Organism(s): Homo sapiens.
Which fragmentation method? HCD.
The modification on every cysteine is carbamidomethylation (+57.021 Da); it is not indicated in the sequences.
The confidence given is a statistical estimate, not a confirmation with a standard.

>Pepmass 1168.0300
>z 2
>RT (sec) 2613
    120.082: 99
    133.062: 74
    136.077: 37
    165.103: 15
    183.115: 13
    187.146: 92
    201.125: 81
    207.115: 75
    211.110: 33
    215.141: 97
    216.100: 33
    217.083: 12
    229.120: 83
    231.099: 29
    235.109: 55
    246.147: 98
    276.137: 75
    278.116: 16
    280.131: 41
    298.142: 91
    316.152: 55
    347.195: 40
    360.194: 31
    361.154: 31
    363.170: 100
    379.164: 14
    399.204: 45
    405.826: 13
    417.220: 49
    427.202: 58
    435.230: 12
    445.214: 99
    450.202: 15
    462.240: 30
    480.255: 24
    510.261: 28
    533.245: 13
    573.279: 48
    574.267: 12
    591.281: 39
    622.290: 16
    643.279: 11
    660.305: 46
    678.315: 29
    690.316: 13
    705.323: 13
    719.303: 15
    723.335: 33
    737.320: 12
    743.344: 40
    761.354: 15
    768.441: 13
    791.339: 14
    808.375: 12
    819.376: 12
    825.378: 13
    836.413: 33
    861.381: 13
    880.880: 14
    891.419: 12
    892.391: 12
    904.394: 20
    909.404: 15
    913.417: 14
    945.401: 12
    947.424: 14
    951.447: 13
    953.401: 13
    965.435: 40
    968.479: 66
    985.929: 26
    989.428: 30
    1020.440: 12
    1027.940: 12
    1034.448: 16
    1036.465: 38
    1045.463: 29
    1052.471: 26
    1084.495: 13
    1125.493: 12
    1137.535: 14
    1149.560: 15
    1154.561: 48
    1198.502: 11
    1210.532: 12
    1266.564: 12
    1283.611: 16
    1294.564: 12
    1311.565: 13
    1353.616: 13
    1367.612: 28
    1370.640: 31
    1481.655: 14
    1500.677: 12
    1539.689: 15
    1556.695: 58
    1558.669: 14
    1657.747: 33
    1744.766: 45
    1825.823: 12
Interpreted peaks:
- y1+, 133.06
- y2+, 246.15
- y3+, 347.20
- y4+, 510.26
- y8+, 968.48
- y9+, 1154.56
- y10+, 1283.61
- y11+, 1370.64
- y13+, 1556.70
- y14+, 1657.75
- y15+, 1744.77
- b2+, 229.12
- b3+, 316.15
- b5+, 591.28
- b6+, 678.32
- b9+, 965.44
- b10+, 1052.47
- b16+, 1825.82
- b16++, 913.42
- b18++, 1045.46
- y8-NH3+, 951.45
- y9-NH3+, 1137.54
- y10-NH3+, 1266.56
- y11-NH3+, 1353.62
- y12-H2O+, 1481.66
- y13-NH3+, 1539.69
- b2-H2O+, 211.11
- b3-H2O+, 298.14
- b4-H2O+, 445.21
- b5-H2O+, 573.28
- b6-H2O+, 660.31
- b7-H2O+, 761.35
- b9-H2O+, 947.42
- b10-H2O+, 1034.45
- b16-H2O++, 904.39
- b17-H2O++, 985.93
- b18-H2O++, 1036.47
- a2+, 201.13
- TL-CO internal, 187.15
- SF-CO internal, 207.12
- TL internal, 215.14
- QS internal, 216.10
- ES internal, 217.08
- SF internal, 235.11
- FQ internal, 276.14
- NY internal, 278.12
- TNY-H2O internal, 361.15
- SFQ internal, 363.17
- TNY internal, 379.16
- SFQS internal, 450.20
- VSFQ internal, 462.24
- imm(F), 120.08
- imm(Y), 136.08
Candidate sequences:
1) EVSFQSTGESEWKDTNYTLN 99%
Molecular formula: C101H147N25O39
Monoisotopic mass: 2334.0288 Da
Backbone bonds with an ion: 13 of 19
Protein match: Complement component 1 Q subcomponent-binding protein, mitochondrial (C1QBP, Q07021)
Location: 208-227
Organism: Homo sapiens
Order taken from the database: E1-V2, F4-Q5, G8-E9, K13-N16